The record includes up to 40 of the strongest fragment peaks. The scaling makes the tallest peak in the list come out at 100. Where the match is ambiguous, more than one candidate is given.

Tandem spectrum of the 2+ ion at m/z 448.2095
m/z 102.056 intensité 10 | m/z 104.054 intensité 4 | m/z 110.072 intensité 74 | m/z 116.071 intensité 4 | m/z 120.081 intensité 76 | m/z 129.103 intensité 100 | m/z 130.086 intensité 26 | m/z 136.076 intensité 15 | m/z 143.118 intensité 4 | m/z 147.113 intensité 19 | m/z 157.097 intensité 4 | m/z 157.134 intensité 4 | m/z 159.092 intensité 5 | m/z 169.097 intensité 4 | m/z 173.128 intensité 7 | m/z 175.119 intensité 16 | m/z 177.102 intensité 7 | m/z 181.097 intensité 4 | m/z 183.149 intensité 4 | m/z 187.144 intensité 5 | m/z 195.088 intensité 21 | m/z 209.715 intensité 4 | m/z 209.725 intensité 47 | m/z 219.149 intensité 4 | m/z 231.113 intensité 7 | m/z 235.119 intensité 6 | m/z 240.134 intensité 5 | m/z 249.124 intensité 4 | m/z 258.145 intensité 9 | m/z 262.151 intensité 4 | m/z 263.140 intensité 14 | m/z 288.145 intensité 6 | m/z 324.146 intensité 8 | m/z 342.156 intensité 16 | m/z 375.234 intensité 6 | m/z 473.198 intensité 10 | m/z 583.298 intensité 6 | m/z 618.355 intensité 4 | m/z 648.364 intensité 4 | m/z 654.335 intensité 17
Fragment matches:
imm. E 102.056
imm. M 104.054
imm. H 110.072
imm. F 120.081
y1-H2O 129.103
y1-NH3 130.086
y1 147.113
b2 195.088
y2-H2O 258.145
b3-H2O 324.146
b3 342.156
b4 473.198
Candidate sequences:
  HGFMFEK [secure]
Modifications: none
Molecular formula: C42H58N10O10S
Theoretical neutral mass: 894.4058 Da
Precursor mass error: -1.5 ppm
Bond coverage: 4 of 6
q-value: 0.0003
Precursor neutral mass: 894.404 Da
Residues the ladder does not order: H1-G2, F5-E6

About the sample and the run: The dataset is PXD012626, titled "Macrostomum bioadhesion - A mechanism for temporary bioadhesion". Species of origin: Macrostomum lignano. Recorded for this sample: strain: DV1. Proteins were digested with trypsin. Spectra from Q Exactive, fragmentation method HCD.